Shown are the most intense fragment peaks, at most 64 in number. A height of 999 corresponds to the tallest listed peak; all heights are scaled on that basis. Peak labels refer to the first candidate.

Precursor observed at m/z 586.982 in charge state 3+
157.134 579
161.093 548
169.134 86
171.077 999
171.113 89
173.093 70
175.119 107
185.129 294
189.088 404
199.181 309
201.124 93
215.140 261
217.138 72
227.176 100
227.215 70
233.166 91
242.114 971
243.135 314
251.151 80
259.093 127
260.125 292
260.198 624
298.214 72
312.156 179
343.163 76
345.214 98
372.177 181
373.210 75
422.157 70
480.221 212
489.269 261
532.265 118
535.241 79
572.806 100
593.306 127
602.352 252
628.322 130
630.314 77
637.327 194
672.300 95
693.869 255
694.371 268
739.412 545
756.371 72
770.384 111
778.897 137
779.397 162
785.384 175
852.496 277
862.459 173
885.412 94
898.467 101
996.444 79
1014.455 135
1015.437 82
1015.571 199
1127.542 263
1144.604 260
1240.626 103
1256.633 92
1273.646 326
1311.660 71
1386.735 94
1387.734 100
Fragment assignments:
157.134  AI-CO internal
161.093  a2
171.077  b2-H2O
173.093  TA internal
185.129  AI internal
189.088  b2
199.181  II-CO internal
215.140  IE-CO internal
227.176  II internal
242.114  b3-H2O
243.135  IE internal
251.151  LH internal
259.093  EE internal
260.125  b3
260.198  y2
298.214  AII internal
343.163  IND internal
345.214  a4
372.177  IEE internal
373.210  b4
422.157  EEY internal
480.221  HIND internal
489.269  y4
535.241  IEEY internal
572.806  y9^2
602.352  y5
628.322  y10-H2O^2
637.327  y10^2
693.869  y11^2
694.371  y11^2 isotope
739.412  y6
852.496  y7
1144.604  y9
1273.646  y10
1386.735  y11
1387.734  y11 isotope
Top candidate: STAIIEEYLHINDLK 99%
Mods: none
Elemental formula: C79H127N19O26
Monoisotopic mass: 1757.9200 Da
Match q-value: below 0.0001
Protein: Eukaryotic translation initiation factor 4 gamma 1-like isoform X1 (eif4g1b, A0AC58HE06)
Protein positions: 1338-1352
Order taken from the database: S1-T2, E7-Y8, N12-D13, L14-K15

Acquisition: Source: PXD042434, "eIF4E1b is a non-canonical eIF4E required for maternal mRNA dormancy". Sample source (organism): Danio rerio. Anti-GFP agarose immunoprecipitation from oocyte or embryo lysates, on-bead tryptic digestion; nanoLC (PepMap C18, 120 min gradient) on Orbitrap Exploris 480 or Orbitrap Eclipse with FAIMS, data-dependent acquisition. The enzyme used for digestion was trypsin. The fragmentation method was HCD.